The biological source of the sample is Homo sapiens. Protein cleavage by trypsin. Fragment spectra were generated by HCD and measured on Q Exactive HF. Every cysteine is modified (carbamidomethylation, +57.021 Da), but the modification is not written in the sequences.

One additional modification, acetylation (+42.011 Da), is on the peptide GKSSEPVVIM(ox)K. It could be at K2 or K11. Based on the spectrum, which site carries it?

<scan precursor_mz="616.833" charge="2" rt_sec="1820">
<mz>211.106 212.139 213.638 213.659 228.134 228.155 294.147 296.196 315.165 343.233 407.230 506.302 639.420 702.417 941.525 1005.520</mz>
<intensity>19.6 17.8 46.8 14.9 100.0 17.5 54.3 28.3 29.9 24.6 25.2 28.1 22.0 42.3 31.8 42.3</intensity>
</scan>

Site: K2. Peptide: GK(ac)SSEPVVIM(ox)K. K2 accounts for b2 at 228.134, y2 at 294.147 and y9 at 1005.520, which K11 cannot do.

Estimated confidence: high
Fragment assignments:
* 211.106 = b2-17
* 228.134 = b2
* 294.147 = y2
* 296.196 = internal-PVV
* 315.165 = b3
* 343.233 = y3-64
* 407.230 = y3
* 506.302 = y4
* 702.417 = y6
* 941.525 = y9-64
* 1005.520 = y9